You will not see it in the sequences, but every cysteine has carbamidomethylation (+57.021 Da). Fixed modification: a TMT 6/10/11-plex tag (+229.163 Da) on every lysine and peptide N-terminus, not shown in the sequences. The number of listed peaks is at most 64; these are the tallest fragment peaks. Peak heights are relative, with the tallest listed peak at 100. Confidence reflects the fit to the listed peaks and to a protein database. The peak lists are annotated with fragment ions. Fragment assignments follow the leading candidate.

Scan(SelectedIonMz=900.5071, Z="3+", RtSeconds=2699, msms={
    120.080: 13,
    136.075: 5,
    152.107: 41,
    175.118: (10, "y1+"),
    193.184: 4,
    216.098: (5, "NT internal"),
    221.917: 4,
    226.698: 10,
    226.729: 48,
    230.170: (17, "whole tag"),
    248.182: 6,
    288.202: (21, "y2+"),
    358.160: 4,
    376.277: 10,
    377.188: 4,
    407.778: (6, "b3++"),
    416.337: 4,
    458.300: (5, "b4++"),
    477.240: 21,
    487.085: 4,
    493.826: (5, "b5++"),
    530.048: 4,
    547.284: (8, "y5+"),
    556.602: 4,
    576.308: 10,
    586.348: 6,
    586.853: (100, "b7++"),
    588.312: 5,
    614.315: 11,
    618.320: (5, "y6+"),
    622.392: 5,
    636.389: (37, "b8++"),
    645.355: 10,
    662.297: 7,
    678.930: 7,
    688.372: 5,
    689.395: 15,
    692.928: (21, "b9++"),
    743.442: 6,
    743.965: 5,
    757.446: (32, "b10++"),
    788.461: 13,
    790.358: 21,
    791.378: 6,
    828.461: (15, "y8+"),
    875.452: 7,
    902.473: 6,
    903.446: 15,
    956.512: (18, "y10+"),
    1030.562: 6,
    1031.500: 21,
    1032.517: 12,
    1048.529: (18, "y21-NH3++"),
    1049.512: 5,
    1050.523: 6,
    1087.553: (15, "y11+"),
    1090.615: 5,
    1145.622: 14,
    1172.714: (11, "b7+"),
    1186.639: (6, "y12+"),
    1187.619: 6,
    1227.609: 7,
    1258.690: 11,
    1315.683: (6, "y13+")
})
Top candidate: KLNTAADVLEVMGAPLAGSDLR
Conf.: 0.99
Elemental formula: C112[13C]8H205N29[15N]2O36S
Monoisotopic mass: 2698.5093 Da
Backbone bonds with an ion: 14 of 21
Precursor neutral mass: 2698.499 Da

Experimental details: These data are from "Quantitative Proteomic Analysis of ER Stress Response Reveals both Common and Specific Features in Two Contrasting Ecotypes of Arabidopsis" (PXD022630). The sample was sourced from Arabidopsis thaliana. Experimental condition: material: whole seedlings. The peptides result from digestion with trypsin. Run on Q Exactive, fragmented with HCD.